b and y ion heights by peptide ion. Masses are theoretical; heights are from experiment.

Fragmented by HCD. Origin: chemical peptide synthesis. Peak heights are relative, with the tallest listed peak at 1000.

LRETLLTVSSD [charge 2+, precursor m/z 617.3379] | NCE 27
ion at 221.077, 1000 "y2"
ion at 308.109, 850 "y3"
ion at 926.567, 800 "b8"
ion at 827.499, 500 "b7"
ion at 726.451, 480 "b6"
ion at 1013.599, 350 "b9"
ion at 414.253, 220 "b7^2"
ion at 507.303, 190 "b9^2"
ion at 613.367, 160 "b5"
ion at 407.177, 140 "y4"
ion at 134.045, 130 "y1"
ion at 508.225, 110 "y5"
ion at 463.787, 90 "b8^2"
ion at 500.283, 40 "b4"
ion at 621.309, 30 "y6"
ion at 270.192, 20 "b2"
ion at 363.729, 20 "b6^2"
ion at 550.819, 20 "b10^2"
ion at 399.235, 10 "b3"
ion at 1100.631, 10 "b10"

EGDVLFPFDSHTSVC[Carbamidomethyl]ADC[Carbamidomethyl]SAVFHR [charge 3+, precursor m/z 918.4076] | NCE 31
ion at 1046.952, 1000 "y18^2"
ion at 302.098, 590 "b3"
ion at 1120.486, 420 "y19^2"
ion at 1222.509, 400 "y10"
ion at 876.414, 390 "y7"
ion at 1408.610, 310 "y12"
ion at 175.119, 290 "y1"
ion at 401.167, 270 "b4"
ion at 459.246, 270 "y3"
ion at 1509.657, 270 "y13"
ion at 1062.479, 200 "y9"
ion at 514.251, 180 "b5"
ion at 867.378, 180 "y15^2"
ion at 991.441, 160 "y8"
ion at 1321.578, 140 "y11"
ion at 312.178, 130 "y2"
ion at 823.862, 130 "y14^2"
ion at 716.384, 120 "y6"
ion at 629.352, 110 "y5"
ion at 558.315, 100 "y4"
ion at 924.891, 100 "y16^2"
ion at 1177.028, 100 "y20^2"
ion at 998.425, 90 "y17^2"
ion at 661.319, 80 "b6"
ion at 755.332, 50 "y13^2"
ion at 1646.716, 50 "y14"
ion at 187.071, 40 "b2"
ion at 611.758, 30 "y10^2"
ion at 1226.562, 30 "y21^2"
ion at 1733.748, 30 "y15"
ion at 438.711, 20 "y7^2"
ion at 1848.775, 20 "y16"
ion at 1995.844, 10 "y17"

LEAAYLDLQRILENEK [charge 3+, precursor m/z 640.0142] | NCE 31
ion at 838.454, 1000 "y14^2"
ion at 243.134, 560 "b2"
ion at 767.417, 400 "y12^2"
ion at 802.936, 300 "y13^2"
ion at 685.886, 250 "y11^2"
ion at 902.976, 250 "y15^2"
ion at 314.171, 180 "b3"
ion at 390.198, 140 "y3"
ion at 629.344, 130 "y10^2"
ion at 571.830, 120 "y9^2"
ion at 519.241, 100 "y4"
ion at 147.113, 90 "y1"
ion at 1257.680, 80 "y10"
ion at 276.155, 60 "y2"
ion at 632.325, 60 "y5"
ion at 1286.710, 60 "b11"
ion at 1142.653, 50 "y9"
ion at 901.510, 40 "y7"
ion at 1029.569, 40 "y8"
ion at 385.208, 30 "b4"
ion at 745.409, 30 "y6"
ion at 1370.764, 30 "y11"

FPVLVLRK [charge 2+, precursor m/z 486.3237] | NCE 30
ion at 412.789, 1000 "y7^2"
ion at 628.450, 630 "y5"
ion at 727.519, 540 "y6"
ion at 515.366, 250 "y4"
ion at 245.128, 230 "b2"
ion at 824.572, 150 "y7"
ion at 416.298, 100 "y3"
ion at 344.197, 90 "b3"
ion at 364.263, 60 "y6^2"
ion at 147.113, 30 "y1"
ion at 457.281, 30 "b4"
ion at 303.214, 20 "y2"
ion at 314.729, 20 "y5^2"

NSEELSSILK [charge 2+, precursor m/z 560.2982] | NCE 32
ion at 789.472, 1000 "y7"
ion at 660.429, 950 "y6"
ion at 547.345, 870 "y5"
ion at 918.514, 830 "y8"
ion at 147.113, 740 "y1"
ion at 202.082, 600 "b2"
ion at 260.197, 530 "y2"
ion at 460.313, 240 "y4"
ion at 1005.546, 240 "y9"
ion at 331.125, 180 "b3"
ion at 373.281, 120 "y3"
ion at 460.167, 80 "b4"

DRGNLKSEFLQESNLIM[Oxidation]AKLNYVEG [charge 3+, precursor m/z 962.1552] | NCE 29
ion at 866.437, 1000 "b15^2"
ion at 809.895, 783 "b14^2"
ion at 1040.508, 565 "y9"
ion at 556.284, 543 "b5"
ion at 922.979, 500 "b16^2"
ion at 684.379, 478 "b6"
ion at 709.357, 457 "b12^2"
ion at 1153.592, 370 "y10"
ion at 644.836, 348 "b11^2"
ion at 996.496, 348 "b17^2"
ion at 752.873, 304 "b13^2"
ion at 893.473, 304 "y8"
ion at 1032.015, 283 "b18^2"
ion at 822.436, 261 "y7"
ion at 1160.606, 261 "b10"
ion at 900.453, 239 "b8"
ion at 304.150, 217 "y3"
ion at 580.807, 217 "b10^2"
ion at 1047.522, 217 "b9"
ion at 205.082, 196 "y2"
ion at 1209.626, 196 "b21^2"
ion at 524.265, 174 "b9^2"
ion at 1152.604, 174 "b20^2"
ion at 1288.664, 174 "b11"
ion at 1291.158, 152 "b22^2"
ion at 771.411, 130 "b7"
ion at 443.200, 109 "b4"
ion at 1266.676, 109 "y11"
ion at 1340.692, 109 "b23^2"
ion at 1380.719, 109 "y12"
ion at 450.730, 87 "b8^2"
ion at 272.135, 65 "b2"

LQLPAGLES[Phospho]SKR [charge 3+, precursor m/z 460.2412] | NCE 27
ion at 512.745, 1000 "y9^2"
ion at 242.150, 860 "b2"
ion at 569.287, 640 "y10^2"
ion at 355.234, 110 "b3"
ion at 303.214, 90 "y2"
ion at 856.392, 90 "y7"
ion at 927.430, 90 "y8"
ion at 1024.482, 90 "y9"
ion at 175.119, 80 "y1"
ion at 428.700, 50 "y7^2"
ion at 686.287, 50 "y5"
ion at 557.244, 40 "y4"
ion at 580.345, 40 "b6"
ion at 343.647, 20 "y5^2"
ion at 452.287, 20 "b4"

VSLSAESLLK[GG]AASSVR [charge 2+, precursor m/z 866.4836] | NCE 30
ion at 832.464, 1000 "y7"
ion at 590.326, 930 "y6"
ion at 945.548, 910 "y8"
ion at 1145.664, 860 "y10"
ion at 1274.706, 560 "y11"
ion at 448.251, 420 "y4"
ion at 519.289, 420 "y5"
ion at 1058.632, 370 "y9"
ion at 1345.743, 310 "y12"
ion at 1432.775, 310 "y13"
ion at 716.891, 230 "y13^2"
ion at 773.433, 220 "y14^2"
ion at 361.219, 170 "y3"
ion at 816.949, 170 "y15^2"
ion at 175.119, 150 "y1"
ion at 187.108, 120 "b2"
ion at 1142.642, 120 "b10"
ion at 673.375, 110 "y12^2"
ion at 387.224, 90 "b4"
ion at 787.420, 80 "b8"
ion at 274.187, 70 "y2"
ion at 587.304, 70 "b6"
ion at 900.504, 70 "b9"
ion at 674.336, 60 "b7"
ion at 1213.679, 60 "b11"
ion at 1284.716, 60 "b12"
ion at 458.261, 50 "b5"
ion at 573.336, 40 "y10^2"
ion at 637.857, 40 "y11^2"
ion at 300.192, 30 "b3"

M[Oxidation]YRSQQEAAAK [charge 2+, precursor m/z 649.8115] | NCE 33
ion at 147.113, 1000 "y1"
ion at 470.203, 990 "b7^2"
ion at 218.150, 830 "y2"
ion at 505.722, 660 "b8^2"
ion at 1081.473, 440 "b9"
ion at 939.399, 430 "b7"
ion at 289.187, 420 "y3"
ion at 405.682, 410 "b6^2"
ion at 360.224, 380 "y4"
ion at 1152.510, 350 "b10"
ion at 1010.436, 330 "b8"
ion at 810.356, 280 "b6"
ion at 682.298, 210 "b5"
ion at 832.416, 200 "y8"

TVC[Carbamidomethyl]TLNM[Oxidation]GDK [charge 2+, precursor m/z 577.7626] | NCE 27
ion at 954.402, 1000 "y8"
ion at 477.705, 720 "y8^2"
ion at 201.123, 410 "b2"
ion at 794.371, 330 "y7"
ion at 693.324, 180 "y6"
ion at 580.240, 170 "y5"
ion at 361.154, 100 "b3"
ion at 527.239, 50 "y9^2"
ion at 319.161, 40 "y3"
ion at 466.197, 40 "y4"
ion at 147.113, 30 "y1"
ion at 462.202, 20 "b4"

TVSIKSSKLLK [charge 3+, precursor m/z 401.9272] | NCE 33
ion at 675.440, 1000 "y6"
ion at 803.535, 800 "y7"
ion at 502.329, 630 "y9^2"
ion at 402.271, 590 "y7^2"
ion at 201.123, 580 "b2"
ion at 147.113, 530 "y1"
ion at 416.250, 430 "b8^2"
ion at 260.197, 300 "y2"
ion at 529.334, 250 "b5"
ion at 373.281, 210 "y3"
ion at 588.408, 180 "y5"
ion at 458.813, 120 "y8^2"
ion at 551.863, 100 "y10^2"
ion at 501.376, 60 "y4"
ion at 288.155, 50 "b3"
ion at 338.224, 30 "y6^2"
ion at 916.619, 30 "y8"
ion at 1003.651, 20 "y9"
ion at 187.144, 10 "y3^2"

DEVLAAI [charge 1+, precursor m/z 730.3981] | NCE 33
ion at 344.145, 1000 "b3"
ion at 245.077, 490 "b2"
ion at 457.229, 370 "b4"
ion at 528.266, 310 "b5"
ion at 599.304, 140 "b6"
ion at 203.139, 110 "y2"
ion at 132.102, 40 "y1"
ion at 274.176, 40 "y3"
ion at 387.260, 40 "y4"

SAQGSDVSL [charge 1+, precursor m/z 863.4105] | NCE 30
ion at 546.215, 1000 "b6"
ion at 645.284, 610 "b7"
ion at 287.135, 510 "b3"
ion at 344.156, 390 "b4"
ion at 159.076, 290 "b2"
ion at 705.341, 280 "y7"
ion at 219.134, 190 "y2"
ion at 732.316, 190 "b8"
ion at 431.188, 180 "b5"
ion at 577.283, 170 "y6"

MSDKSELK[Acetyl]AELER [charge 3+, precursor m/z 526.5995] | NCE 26
ion at 723.875, 1000 "y12^2"
ion at 617.325, 590 "y5"
ion at 680.359, 260 "y11^2"
ion at 546.288, 220 "y4"
ion at 417.246, 130 "y3"
ion at 787.431, 130 "y6"
ion at 791.360, 120 "b7"
ion at 481.237, 110 "b8^2"
ion at 394.219, 90 "y6^2"
ion at 678.276, 70 "b6"
ion at 622.846, 60 "y10^2"
ion at 1116.589, 60 "y9"
ion at 219.080, 50 "b2"
ion at 175.119, 40 "y1"
ion at 450.761, 40 "y7^2"
ion at 961.466, 40 "b8"
ion at 304.162, 30 "y2"
ion at 309.166, 30 "y5^2"
ion at 516.755, 30 "b9^2"
ion at 900.515, 30 "y7"
ion at 462.202, 20 "b4"
ion at 1032.503, 20 "b9"
ion at 1029.557, 10 "y8"